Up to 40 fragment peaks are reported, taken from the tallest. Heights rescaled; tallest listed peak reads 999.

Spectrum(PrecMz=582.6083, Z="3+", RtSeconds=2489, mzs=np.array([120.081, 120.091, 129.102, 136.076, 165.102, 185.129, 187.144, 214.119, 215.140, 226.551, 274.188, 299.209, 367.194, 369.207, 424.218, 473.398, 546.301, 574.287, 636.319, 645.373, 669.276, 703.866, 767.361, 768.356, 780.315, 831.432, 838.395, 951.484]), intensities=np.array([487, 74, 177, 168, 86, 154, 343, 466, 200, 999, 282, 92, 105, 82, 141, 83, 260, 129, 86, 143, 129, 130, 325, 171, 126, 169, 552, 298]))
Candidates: {"HTDSIDVM[Oxidation]DAVGSNIR": "90%"}
Error: -1.1 ppm; Explained intensity: 13%; Bonds covered: 5 of 15; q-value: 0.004; From protein: NADH-ubiquinone oxidoreductase 78 kDa subunit, mitochondrial (FOMPIDRAFT_161048, S8F480); Protein positions: 257-272; Residues the ladder does not order: H1-D6, D9-A10, G12-R16
Peak assignments: 546.30 is y5; 645.37 is y6 +V; 831.43 is y8 +DA; 669.28 is b6; 768.36 is b7 +V
Probably co-isolated: GGVLADEVGYGK (2+, m/z 582.80): 214.12 is b3; 424.22 is y4; 767.36 is y7; 838.40 is y8; 951.48 is y9

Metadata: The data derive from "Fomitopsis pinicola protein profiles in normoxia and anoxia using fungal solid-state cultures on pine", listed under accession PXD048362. Organism(s): Fomitopsis pinicola. The peptides come from proteins digested with trypsin. The instrument in this experiment was Orbitrap Exploris 480.